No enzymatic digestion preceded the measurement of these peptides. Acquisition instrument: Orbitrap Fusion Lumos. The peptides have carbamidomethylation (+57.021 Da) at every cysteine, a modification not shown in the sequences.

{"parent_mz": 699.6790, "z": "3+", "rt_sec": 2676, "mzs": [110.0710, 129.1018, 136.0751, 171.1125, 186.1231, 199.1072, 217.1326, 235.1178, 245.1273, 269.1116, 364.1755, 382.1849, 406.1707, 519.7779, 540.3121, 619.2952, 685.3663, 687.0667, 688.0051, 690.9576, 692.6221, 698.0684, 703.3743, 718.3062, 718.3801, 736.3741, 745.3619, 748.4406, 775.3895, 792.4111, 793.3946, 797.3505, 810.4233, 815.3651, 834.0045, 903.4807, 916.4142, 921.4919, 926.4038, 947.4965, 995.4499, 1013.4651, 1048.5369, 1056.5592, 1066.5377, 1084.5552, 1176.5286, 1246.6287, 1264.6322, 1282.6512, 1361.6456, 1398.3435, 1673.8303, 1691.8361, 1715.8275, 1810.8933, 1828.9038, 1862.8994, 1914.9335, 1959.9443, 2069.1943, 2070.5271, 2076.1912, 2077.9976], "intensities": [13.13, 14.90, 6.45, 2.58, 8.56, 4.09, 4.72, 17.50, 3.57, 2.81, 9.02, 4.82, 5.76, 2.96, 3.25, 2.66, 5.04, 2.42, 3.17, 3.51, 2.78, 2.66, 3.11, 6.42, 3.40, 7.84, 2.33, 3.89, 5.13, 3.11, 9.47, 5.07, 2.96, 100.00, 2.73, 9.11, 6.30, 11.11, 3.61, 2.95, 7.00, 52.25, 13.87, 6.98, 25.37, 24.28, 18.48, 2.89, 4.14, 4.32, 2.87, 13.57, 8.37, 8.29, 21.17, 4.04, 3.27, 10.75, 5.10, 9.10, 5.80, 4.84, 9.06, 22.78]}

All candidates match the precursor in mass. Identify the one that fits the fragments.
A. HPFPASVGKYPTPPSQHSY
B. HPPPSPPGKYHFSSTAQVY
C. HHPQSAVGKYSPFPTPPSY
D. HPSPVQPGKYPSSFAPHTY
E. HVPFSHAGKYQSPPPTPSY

A

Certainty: high
Explained peaks: 269.1116 -> y2, 406.1707 -> y3, 718.3062 -> y6, 815.3651 -> y7, 916.4142 -> y8, 1013.4651 -> y9, 1176.5286 -> y10, 1361.6456 -> y12, 1715.8275 -> y16, 1862.8994 -> y17, 1959.9443 -> y18, 235.1178 -> b2, 382.1849 -> b3, 736.3741 -> b7, 793.3946 -> b8, 921.4919 -> b9, 1084.5552 -> b10, 1282.6512 -> b12, 1691.8361 -> b16, 1828.9038 -> b17, 797.3505 -> y7-H2O, 995.4499 -> y9-H2O, 364.1755 -> b3-H2O, 619.2952 -> b6-H2O, 775.3895 -> b8-H2O, 903.4807 -> b9-H2O, 1066.5377 -> b10-H2O, 1264.6322 -> b12-H2O, 1673.8303 -> b16-H2O, 1810.8933 -> b17-H2O, 1056.5592 -> a10, 171.1125 -> internal-PT-CO, 186.1231 -> internal-GK, 199.1072 -> internal-PT, 217.1326 -> internal-PF-CO, 245.1273 -> internal-PF, 540.3121 -> internal-PASVGK, 110.0710 -> imm. H, 136.0751 -> imm. Y